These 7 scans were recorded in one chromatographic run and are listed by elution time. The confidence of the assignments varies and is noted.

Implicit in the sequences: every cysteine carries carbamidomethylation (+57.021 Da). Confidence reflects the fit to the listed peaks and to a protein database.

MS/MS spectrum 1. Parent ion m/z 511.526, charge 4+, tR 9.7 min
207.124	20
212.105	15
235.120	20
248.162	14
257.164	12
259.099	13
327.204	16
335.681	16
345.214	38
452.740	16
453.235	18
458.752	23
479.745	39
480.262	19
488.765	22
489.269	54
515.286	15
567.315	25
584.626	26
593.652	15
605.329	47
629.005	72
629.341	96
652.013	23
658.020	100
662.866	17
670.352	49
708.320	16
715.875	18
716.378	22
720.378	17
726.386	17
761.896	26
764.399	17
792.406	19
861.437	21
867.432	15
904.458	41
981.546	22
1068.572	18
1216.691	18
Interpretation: ASANLRPK(+72.02)TQPHHSTPTK 85%
Formula: C87H143N29O28 | Monoisotopic mass: 2042.0657 Da | Backbone bonds with an ion: 9 of 17 | Organism: Homo sapiens
Ions assigned: 658.020 y17³⁺; 629.341 y16³⁺+i; 629.005 y16³⁺; 670.352 y6; 605.329 y15³⁺; 904.458 y8; 345.214 y3; 567.315 y14³⁺; 716.378 y12²⁺+i; 235.120 internal-PH; 207.124 internal-PH-CO; 715.875 y12²⁺; 335.681 y6²⁺; 452.740 y8²⁺; 327.204 y3-H2O; 515.286 y5-H2O; 212.105 b3-H2O; 248.162 y2

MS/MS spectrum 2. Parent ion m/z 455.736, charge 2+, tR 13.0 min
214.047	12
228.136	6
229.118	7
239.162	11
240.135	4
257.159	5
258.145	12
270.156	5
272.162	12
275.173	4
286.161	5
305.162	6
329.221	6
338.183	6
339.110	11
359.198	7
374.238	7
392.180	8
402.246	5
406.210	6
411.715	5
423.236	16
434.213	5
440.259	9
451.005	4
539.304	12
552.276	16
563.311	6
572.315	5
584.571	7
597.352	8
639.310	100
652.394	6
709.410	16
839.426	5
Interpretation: AK(+72.02)SETFR 75%
Ions assigned: 639.310 y5; 423.236 y3; 552.276 y4; 272.162 b2; 359.198 b3; 406.210 y3-NH3; 305.162 y2-NH3; 839.426 y6

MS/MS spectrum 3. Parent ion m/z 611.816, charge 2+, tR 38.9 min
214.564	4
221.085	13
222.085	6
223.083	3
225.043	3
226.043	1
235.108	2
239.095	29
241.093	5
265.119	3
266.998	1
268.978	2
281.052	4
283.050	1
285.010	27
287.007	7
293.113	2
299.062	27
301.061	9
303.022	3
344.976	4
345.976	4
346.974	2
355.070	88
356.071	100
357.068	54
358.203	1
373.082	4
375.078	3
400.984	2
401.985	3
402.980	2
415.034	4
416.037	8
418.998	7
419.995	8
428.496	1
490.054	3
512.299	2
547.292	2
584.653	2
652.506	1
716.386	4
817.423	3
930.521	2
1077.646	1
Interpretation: EYLTGFHK(+72.02)R 30%
Ions assigned: 716.386 y5; 265.119 a2; 817.423 y6; 512.299 y3; 547.292 y8²⁺; 930.521 y7; 293.113 b2; 358.203 y2-NH3

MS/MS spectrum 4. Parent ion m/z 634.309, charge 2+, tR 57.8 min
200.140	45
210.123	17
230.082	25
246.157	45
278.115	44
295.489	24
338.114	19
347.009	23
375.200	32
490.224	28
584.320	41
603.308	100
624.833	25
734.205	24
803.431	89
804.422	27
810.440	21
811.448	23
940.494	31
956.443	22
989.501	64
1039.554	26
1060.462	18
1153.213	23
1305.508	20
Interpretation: YNWK(+72.02)LDEAR with an M+1 precursor 90%
Formula: C57H83N15O18 | Monoisotopic mass: 1265.6041 Da | Backbone bonds with an ion: 6 of 8 | Organism: Homo sapiens
Ions assigned: 603.308 y5; 803.431 y6; 989.501 y7; 246.157 y2; 278.115 b2; 375.200 y3; 490.224 y4

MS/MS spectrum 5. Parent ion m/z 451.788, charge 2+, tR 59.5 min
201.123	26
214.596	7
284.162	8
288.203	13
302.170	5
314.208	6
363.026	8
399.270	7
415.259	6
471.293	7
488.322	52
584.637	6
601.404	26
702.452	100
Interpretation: SLTIK(+72.02)LR 90%
Formula: C40H75N11O12 | Monoisotopic mass: 901.5597 Da | Backbone bonds with an ion: 4 of 6 | Organism: Homo sapiens
Ions assigned: 702.452 y5; 488.322 y3; 601.404 y4; 201.123 b2; 288.203 y2; 284.162 b3-H2O; 471.293 y3-NH3; 399.270 y6-H2O²⁺; 415.259 b4; 314.208 internal-IK(+72.02); 302.170 b3

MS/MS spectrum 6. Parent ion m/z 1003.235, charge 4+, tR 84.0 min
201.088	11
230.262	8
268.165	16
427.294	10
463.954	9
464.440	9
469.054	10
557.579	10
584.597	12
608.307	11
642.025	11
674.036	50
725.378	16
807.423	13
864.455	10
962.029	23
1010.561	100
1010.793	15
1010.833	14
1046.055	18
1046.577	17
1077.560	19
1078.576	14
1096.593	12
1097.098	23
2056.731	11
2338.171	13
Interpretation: GTEAPAVVTEEEDDDEETAPPVIAPRPDHTK(+72.02)SIYTR with an M+2 precursor 40%
Ions assigned: 1010.561 y17²⁺; 674.036 y17³⁺; 962.029 y16²⁺; 1097.098 y19²⁺+i; 1077.560 y8; 1046.055 y18²⁺; 268.165 internal-PAV; 725.378 b8; 807.423 y13²⁺; 1096.593 y19²⁺; 201.088 internal-EA; 608.307 b7-H2O

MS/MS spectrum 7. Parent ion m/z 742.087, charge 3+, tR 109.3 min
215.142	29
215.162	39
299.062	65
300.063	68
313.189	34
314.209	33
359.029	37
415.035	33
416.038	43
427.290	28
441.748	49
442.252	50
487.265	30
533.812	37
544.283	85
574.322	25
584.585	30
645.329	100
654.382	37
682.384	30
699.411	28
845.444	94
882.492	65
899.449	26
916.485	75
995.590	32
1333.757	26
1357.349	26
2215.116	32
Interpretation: LPSGEVVK(+72.02)IAQLASITGPQSR with an M+1 precursor 40%
Ions assigned: 645.329 y6; 845.444 y8; 544.283 y5; 916.485 y9; 882.492 b8; 442.252 b8²⁺+i; 441.748 b8²⁺; 533.812 b10²⁺; 654.382 b12²⁺; 313.189 internal-IAQ; 314.209 internal-K(+72.02)I; 995.590 b9; 487.265 y4; 682.384 b7; 899.449 y9-NH3

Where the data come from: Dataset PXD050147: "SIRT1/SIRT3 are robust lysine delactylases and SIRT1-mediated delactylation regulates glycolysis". The origin of the sample is Homo sapiens. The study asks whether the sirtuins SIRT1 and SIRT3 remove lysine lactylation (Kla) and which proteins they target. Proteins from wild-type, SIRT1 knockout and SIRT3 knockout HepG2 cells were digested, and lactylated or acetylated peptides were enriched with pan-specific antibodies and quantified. Recorded for this sample: strain: HepG2; material: cells; health: hepatoblastoma; genotype: SIRT1 knockout; extract: lysine lactylation peptide enrichment (pan anti-Kla). The protein sample was treated with trypsin for digestion. Measured on Q Exactive HF (HCD).